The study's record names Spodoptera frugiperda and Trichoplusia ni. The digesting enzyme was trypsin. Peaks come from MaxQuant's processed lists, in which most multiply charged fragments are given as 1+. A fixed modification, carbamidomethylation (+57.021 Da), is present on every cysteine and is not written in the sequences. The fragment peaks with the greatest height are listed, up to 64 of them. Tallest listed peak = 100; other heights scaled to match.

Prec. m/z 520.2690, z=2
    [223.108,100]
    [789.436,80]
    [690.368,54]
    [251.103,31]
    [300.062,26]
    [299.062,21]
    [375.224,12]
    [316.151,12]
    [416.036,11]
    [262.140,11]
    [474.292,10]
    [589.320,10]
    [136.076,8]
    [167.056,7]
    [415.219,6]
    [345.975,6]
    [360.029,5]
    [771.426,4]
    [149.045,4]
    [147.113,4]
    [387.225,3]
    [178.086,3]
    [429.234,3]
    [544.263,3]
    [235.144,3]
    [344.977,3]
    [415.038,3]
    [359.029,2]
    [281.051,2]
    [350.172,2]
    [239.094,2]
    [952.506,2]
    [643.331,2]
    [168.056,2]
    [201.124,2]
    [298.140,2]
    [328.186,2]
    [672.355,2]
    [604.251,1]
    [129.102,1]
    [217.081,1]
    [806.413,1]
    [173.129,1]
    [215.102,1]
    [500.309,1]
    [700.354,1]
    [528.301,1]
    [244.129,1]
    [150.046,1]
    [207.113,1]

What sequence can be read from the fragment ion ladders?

A precursor at m/z 520.2690 with charge 2+ means a neutral mass of 1038.523 Da.

y ladder as read from the C-terminus, with water plus a proton (19.018) as the base:
y1 147.113: +128.095 = K
y2 262.140: +115.027 = D
y3 375.224: +113.084 = L/I
y4 474.292: +99.068 = V
y5 589.320: +115.028 = D
y6 690.368: +101.048 = T
y7 789.436: +99.068 = V
y8 952.506: +163.070 = Y
From: last y ion; to: whole peptide (MH+); difference: 87.02 = S

The b series goes from the N-terminus, and its starting value is a proton (1.007):
b2 251.103: +250.096 = a gap consistent with S + Y
b3 350.172: +99.069 = V

The matched peptide is SYVTDVLDK, calculated mass 1038.523 Da. The steps do not tell L from I, so the letters chosen there are not shown by the ladders.

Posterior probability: 99%
Peaks accounted for: 223.108 [a(2)], 789.436 [y(7)], 690.368 [y(6)], 251.103 [b(2)], 375.224 [y(3)], 316.151 [VTD internal], 262.140 [y(2)], 474.292 [y(4)], 589.320 [y(5)], 136.076 [Imm-Y], 415.219 [VTDV internal], 771.426 [y(7)-H2O], 147.113 [y(1)], 429.234 [TDVL internal], 350.172 [b(3)], 952.506 [y(8)], 201.124 [VT internal], 298.140 [VTD-H2O internal], 328.186 [DVL internal], 672.355 [y(6)-H2O], 129.102 [y(1)-H2O], 217.081 [TD internal], 173.129 [VT-CO internal], 215.102 [DV internal], 244.129 [y(2)-H2O]